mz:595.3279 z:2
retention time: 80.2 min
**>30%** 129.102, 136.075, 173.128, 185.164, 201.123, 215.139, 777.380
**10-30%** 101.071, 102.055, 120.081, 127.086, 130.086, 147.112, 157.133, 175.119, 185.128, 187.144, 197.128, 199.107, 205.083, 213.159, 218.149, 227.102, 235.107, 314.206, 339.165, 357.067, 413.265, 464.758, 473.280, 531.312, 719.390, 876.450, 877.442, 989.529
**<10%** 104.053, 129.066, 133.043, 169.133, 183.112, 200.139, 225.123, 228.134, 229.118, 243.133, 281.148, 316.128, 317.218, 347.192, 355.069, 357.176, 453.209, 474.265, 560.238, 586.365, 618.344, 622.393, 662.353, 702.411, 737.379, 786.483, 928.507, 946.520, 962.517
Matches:
1) TVIVN[Deamidated]MVDVAK (99%)
Modifications: deamidation on N5
Calculated mass: 1188.6424 Da
Error: -1.0 ppm
Share of listed intensity explained: 41%
Bond coverage: 8 of 10
Observed mass: 1188.641 Da
Residues whose order the peaks leave open: T1-V2, V7-D8
Ion assignments: 173.128 a2; 201.123 b2; 129.102 y1-H2O; 777.380 y7; 147.112 y1; 876.450 y8; 989.529 y9; 130.086 y1-NH3; 314.206 b3; 218.149 y2; 531.312 y5; 317.218 y3; 200.139 y2-H2O; 104.053 immonium M; 183.112 b2-H2O; 662.353 y6

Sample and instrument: The sample was prepared from Homo sapiens. Recorded for this sample: method: strong cation exchange fractionation; extract: strong cation exchange peptide fraction; fraction: SCX fraction 3. The proteins had been digested by trypsin. Fragmentation by HCD.